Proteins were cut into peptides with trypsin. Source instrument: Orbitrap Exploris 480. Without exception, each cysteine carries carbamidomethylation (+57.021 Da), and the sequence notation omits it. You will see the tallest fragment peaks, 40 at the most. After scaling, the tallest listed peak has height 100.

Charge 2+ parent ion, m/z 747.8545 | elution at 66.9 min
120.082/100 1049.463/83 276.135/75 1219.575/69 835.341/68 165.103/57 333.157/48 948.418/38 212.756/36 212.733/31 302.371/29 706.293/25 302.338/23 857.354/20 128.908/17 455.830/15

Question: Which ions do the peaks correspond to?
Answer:
706.293,y5
835.341,y6
948.418,y7
1049.463,y8
1219.575,y10
276.135,b2
333.157,b3
120.082,imm(F)

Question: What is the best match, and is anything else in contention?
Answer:
- FQGLTIEECQNR [confident, 99%]